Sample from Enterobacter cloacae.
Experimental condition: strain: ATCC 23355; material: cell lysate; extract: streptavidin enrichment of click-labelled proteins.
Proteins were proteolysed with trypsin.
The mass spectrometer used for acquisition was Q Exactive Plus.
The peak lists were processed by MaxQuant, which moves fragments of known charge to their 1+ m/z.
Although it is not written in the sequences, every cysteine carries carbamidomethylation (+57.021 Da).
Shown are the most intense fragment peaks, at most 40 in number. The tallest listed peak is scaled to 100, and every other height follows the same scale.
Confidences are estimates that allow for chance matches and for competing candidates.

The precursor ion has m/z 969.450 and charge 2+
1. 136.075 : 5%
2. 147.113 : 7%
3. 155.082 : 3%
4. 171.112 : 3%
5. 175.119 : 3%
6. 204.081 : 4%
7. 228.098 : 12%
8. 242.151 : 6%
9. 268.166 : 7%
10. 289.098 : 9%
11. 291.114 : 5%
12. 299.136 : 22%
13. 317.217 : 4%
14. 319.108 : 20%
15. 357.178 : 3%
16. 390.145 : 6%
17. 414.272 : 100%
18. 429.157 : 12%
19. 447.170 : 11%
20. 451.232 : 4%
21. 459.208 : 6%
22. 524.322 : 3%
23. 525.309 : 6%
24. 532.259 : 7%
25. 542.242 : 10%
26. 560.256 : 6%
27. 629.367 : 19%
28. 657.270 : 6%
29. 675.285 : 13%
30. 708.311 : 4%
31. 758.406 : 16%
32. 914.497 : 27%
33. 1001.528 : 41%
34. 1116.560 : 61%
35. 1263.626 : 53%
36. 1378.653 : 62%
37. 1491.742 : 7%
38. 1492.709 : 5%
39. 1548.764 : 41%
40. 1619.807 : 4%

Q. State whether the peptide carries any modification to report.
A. Yes, the following: deamidation on N9.

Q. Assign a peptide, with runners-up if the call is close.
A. TGCAGLDFN[+0.9840]SGVESQPGIK
Estimated confidence: very high

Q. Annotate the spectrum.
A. y1+ 147.11; y3+ 317.22; y4+ 414.27; y6+ 629.37; y7+ 758.41; y9+ 914.50; y10+ 1001.53; y11+ 1116.56; y12+ 1263.63; y13+ 1378.65; y14+ 1491.74; y15+ 1548.76; y16+ 1619.81; b3+ 319.11; b4+ 390.15; b5+ 447.17; b6+ 560.26; b7+ 675.29; y5-NH3+ 525.31; b5-H2O+ 429.16; b6-H2O+ 542.24; b7-H2O+ 657.27; a3+ 291.11; a6+ 532.26; int. PG 155.08; int. GL 171.11; int. AGL 242.15; int. PGI 268.17; int. GCA 289.10; int. AGLD 357.18